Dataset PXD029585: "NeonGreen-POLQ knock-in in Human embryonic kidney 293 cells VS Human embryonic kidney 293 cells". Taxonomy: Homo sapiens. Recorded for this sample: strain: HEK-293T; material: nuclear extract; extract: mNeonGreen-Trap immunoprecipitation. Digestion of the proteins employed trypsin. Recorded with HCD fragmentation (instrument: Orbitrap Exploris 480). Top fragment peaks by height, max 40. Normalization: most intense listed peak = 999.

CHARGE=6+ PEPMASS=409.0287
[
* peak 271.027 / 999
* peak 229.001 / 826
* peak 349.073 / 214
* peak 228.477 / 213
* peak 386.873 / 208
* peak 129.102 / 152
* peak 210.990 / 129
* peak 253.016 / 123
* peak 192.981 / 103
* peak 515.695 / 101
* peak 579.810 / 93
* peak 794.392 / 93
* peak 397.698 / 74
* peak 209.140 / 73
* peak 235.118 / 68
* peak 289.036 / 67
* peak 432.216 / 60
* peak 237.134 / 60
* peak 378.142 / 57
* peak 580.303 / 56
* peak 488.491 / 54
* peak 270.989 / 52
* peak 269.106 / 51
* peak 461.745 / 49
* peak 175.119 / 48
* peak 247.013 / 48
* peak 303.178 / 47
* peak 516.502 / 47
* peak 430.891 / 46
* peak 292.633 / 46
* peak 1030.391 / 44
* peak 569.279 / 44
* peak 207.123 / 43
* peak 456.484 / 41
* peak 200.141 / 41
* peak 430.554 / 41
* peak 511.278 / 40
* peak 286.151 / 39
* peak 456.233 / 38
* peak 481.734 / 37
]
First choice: QEHPHTDSDLMHVKPQHEQR, 0.90
PTMs: none; Calculated monoisotopic mass: 2448.1353 Da; Cleavages seen: 9 of 19; Taxon: Homo sapiens; Order not fixed by the main ion series: Q1-L10, P15-Q16
Explained peaks: 175.119 [y1], 303.178 [y2], 432.216 [y3], 569.279 [y4], 794.392 [y6], 397.698 [y6^2+], 461.745 [y7^2+], 511.278 [y8^2+], 579.810 [y9^2+], 386.873 [y9^3+], 430.554 [y10^3+], 286.151 [y2-NH3], 378.142 [b3-NH3], 1030.391 [b9-NH3], 515.695 [b9-NH3^2+], 430.891 [y10^3+ M+1]